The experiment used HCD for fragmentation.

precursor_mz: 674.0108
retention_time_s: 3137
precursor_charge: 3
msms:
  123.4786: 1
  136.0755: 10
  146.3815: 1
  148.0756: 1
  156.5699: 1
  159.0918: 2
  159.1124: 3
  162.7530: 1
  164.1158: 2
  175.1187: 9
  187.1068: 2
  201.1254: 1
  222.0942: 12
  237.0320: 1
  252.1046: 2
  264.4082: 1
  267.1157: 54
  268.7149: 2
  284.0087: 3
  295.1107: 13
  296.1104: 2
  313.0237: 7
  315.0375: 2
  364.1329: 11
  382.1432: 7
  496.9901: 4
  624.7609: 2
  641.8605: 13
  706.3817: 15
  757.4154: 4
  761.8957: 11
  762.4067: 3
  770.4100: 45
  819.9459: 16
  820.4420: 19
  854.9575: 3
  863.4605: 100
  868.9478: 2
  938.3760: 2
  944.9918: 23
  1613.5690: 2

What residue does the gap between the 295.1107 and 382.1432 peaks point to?
Observed 87.0325, residue mass 87.0320, matched to serine (S).

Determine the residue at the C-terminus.
Arginine, symbol R.

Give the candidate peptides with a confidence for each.
MYSVQEALNARPWWIR
How sure: 0.99

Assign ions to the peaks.
ion	m/z
imm(Y)	136.0755
imm(W)	159.0918
int SV-CO	159.1124
y1	175.1187
int SV	187.1068
a2	267.1157
b2	295.1107
b3-H2O	364.1329
b3	382.1432
y10^2	641.8605
y11^2	706.3817
y5	757.4154
y12-NH3^2	761.8957
y12^2	770.4100
y13^2	819.9459
y13^2 13C	820.4420
y14^2	863.4605
y15^2	944.9918

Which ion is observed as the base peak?
m/z 863.4605 is identified as y14^2, representing the last 14 residues (SVQEALNARPWWIR), charge 2+.